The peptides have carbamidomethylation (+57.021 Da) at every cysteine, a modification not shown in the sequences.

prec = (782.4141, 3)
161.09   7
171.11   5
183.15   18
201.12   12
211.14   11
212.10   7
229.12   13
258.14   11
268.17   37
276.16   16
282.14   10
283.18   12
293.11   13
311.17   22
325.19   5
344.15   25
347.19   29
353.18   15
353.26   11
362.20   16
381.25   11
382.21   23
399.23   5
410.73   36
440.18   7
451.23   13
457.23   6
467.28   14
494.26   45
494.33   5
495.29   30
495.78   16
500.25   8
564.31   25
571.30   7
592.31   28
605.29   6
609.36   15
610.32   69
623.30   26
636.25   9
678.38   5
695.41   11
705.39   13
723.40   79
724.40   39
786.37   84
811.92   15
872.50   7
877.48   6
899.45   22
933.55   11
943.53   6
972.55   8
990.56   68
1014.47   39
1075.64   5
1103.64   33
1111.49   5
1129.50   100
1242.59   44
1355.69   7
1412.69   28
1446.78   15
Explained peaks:
| m/z | ion |
|---|---|
| 276.16 | y2 |
| 347.19 | y3 |
| 494.26 | y4 |
| 623.30 | y5 |
| 786.37 | y6 |
| 899.45 | y7 |
| 1014.47 | y8 |
| 1129.50 | y9 |
| 1242.59 | y10 |
| 1412.69 | y12 |
| 811.92 | y14++ |
| 212.10 | b3 |
| 311.17 | b4 |
| 382.21 | b5 |
| 495.29 | b6 |
| 610.32 | b7 |
| 723.40 | b8 |
| 933.55 | b10 |
| 990.56 | b11 |
| 1103.64 | b12 |
| 1446.78 | b15 |
| 258.14 | y2-H2O |
| 605.29 | y5-H2O |
| 1111.49 | y9-H2O |
| 592.31 | b7-H2O |
| 705.39 | b8-H2O |
| 972.55 | b11-H2O |
| 283.18 | a4 |
| 695.41 | a8 |
| 1075.64 | a12 |
| 171.11 | internal VA |
| 183.15 | internal LP-CO |
| 201.12 | internal LD-CO |
| 211.14 | internal LP |
| 229.12 | internal LD |
| 268.17 | internal PLG |
| 293.11 | internal YE |
| 344.15 | internal LDD |
| 381.25 | internal LPLG |
| 399.23 | internal VALD |
| 440.18 | internal YEF |
| 457.23 | internal LLDD |
| 494.33 | internal PLGLL |
| 609.36 | internal PLGLLD |
Peptide candidates:
  PGGVALDLPLGLLDDIYEFAEK - confident, 99%
Modified residues: none; Chemical formula: C109H169N23O34; Error: +0.1 ppm; Share of listed intensity explained: 80%; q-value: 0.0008; Taxon: Psylliodes chrysocephalus; Observed mass: 2344.220 Da

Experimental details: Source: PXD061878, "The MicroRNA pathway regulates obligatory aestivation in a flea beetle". Biological source: Psylliodes chrysocephalus. The sample: material: whole body, adult females (pool of 4). The digest was prepared with trypsin. Acquisition details: instrument Q Exactive, fragmentation HCD.